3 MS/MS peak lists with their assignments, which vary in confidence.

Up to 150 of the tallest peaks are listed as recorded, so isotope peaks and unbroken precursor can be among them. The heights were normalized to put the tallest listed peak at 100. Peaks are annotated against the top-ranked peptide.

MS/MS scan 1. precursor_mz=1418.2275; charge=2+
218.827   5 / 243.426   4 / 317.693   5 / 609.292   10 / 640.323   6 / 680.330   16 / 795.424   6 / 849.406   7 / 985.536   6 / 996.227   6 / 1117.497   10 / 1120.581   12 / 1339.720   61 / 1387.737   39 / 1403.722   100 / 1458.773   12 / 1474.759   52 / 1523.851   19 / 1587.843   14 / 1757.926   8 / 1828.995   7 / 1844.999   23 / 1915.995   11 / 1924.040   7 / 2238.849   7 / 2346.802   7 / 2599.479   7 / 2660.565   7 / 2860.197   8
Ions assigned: y5 = 609.292, y6 +A = 680.330, y14 = 1403.722, y15 +A = 1474.759, y16 +I = 1587.843, b8 = 849.406, y10-CH4SO = 985.536, y14-CH4SO = 1339.720, y16-CH4SO = 1523.851
Shortlist:
1) TTMSDSLLAASGIIAPSVAGQALALDSM[+15.9949]K (0.90)
Matched intensity: 59%
Stretches of unproven order: T1-L8, A9-I13, P16-L23, L25-K29

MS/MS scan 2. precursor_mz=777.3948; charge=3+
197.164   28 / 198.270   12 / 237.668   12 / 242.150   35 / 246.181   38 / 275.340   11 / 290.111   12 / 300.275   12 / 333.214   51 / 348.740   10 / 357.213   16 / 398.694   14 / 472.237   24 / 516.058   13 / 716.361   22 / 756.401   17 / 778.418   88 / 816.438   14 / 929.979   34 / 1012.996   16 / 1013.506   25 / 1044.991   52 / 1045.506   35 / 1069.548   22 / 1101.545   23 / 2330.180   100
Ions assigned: y2 +VK = 246.181, y3 +S = 333.214, y6 +YGY = 716.361, y17++ = 929.979, y19++ +DD = 1044.991, b3 +KLD = 357.213, b4 +D = 472.237, b10 = 1101.545, y19-CH4SO++ = 1012.996, precursor = 2330.180, y19-CH4SO++ 13C = 1013.506
Shortlist:
1) KLDDGSTVREM[+15.9949]GPIVYGYSVK (0.90)
Matched intensity: 54%
Stretches of unproven order: K1-L2, G5-E10, M11-V15, Y16-Y18, V20-K21

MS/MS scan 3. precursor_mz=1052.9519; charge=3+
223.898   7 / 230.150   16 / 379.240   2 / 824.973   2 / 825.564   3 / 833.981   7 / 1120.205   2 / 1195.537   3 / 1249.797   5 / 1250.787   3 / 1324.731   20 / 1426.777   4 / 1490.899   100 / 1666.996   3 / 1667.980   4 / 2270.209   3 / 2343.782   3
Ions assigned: y7 = 825.564, y11 = 1249.797, y14 +PGS = 1490.899, b12 = 1324.731, b15++ +TKI = 833.981, b15-H2O++ = 824.973, internal TK = 230.150
Shortlist:
1) LELIMRPDGSIVTKIPGSPVDIPLITLIR (0.60)

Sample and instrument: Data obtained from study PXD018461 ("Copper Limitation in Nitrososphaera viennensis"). Sample organism: Nitrososphaera viennensis EN76. enzyme=trypsin. The experiment used Q Exactive Plus as its mass spectrometer. Where isotope peaks gave a fragment's charge, it was converted to its singly charged m/z.